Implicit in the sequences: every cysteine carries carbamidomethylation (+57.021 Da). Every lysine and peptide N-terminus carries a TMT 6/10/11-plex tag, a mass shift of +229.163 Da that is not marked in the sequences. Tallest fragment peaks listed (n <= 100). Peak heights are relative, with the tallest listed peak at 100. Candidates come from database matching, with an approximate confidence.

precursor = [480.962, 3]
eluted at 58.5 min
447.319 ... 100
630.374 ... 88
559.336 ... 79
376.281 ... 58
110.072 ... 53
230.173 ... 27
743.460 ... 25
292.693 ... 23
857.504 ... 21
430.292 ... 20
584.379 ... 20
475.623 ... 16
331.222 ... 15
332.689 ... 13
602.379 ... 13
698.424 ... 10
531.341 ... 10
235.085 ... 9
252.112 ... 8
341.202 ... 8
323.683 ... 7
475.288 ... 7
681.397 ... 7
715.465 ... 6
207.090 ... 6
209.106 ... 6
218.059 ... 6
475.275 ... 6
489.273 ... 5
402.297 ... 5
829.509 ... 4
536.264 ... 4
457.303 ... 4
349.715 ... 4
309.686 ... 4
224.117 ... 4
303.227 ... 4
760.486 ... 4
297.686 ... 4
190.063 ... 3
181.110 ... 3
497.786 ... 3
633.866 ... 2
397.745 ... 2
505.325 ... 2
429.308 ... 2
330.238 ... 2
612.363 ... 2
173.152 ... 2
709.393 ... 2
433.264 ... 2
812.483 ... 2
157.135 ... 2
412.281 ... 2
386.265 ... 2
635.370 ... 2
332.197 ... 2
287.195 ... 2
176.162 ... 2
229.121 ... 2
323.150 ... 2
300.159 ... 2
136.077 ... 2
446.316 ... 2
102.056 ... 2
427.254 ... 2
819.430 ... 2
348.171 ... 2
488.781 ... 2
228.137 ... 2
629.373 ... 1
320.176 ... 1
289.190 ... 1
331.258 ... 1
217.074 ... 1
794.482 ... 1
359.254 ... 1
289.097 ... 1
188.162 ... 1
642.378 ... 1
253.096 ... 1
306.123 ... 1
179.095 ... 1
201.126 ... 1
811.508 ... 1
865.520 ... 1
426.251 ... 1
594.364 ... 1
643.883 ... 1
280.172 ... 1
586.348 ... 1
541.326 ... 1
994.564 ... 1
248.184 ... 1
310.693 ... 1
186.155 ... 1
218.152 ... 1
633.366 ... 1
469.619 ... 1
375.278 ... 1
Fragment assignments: 376.28 y1, 447.32 y2, 584.38 y3, 292.69 y3++, 698.42 y4, 349.72 y4++, 811.51 y5, 331.22 b1, 430.29 b2, 559.34 b3, 630.37 b4, 743.46 b5, 857.50 b6, 994.56 b7, 497.79 b7++, 359.25 y1-NH3, 429.31 y2-H2O, 681.40 y4-NH3, 341.20 y4-NH3++, 794.48 y5-NH3, 397.75 y5-NH3++, 865.52 y6-NH3, 433.26 y6-NH3++, 412.28 b2-H2O, 541.33 b3-H2O, 612.36 b4-H2O, 488.78 b7-H2O++, 489.27 b7-NH3++, 303.23 a1, 402.30 a2, 531.34 a3, 602.38 a4, 715.47 a5, 829.51 a6, 475.29 precursor-NH3+++, 181.11 int HA-CO, 201.13 int VE-CO, 209.11 int HA, 224.12 int NH-CO, 228.14 int IN, 229.12 int VE, 252.11 int NH, 300.16 int VEA, 323.15 int NHA, 102.06 Imm-E, 110.07 Imm-H, 230.17 tag ion
Assignment: TVEAINHAK 0.99
Formula: C58[13C]8H111N15[15N]2O18; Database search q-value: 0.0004; Protein: Translation initiation factor IF-2 (infB, Q24UI6); Specificity: one end was not made by the enzyme

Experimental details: This sample is of Desulfitobacterium hafniense DCB-2 origin. Recorded for this sample: strain: DCB-2; material: cells; extract: OFF-Gel peptide fraction; fraction: 09. Cleaved with trypsin. The peptide ions were fragmented by HCD; the mass spectrometer was Orbitrap Fusion Lumos.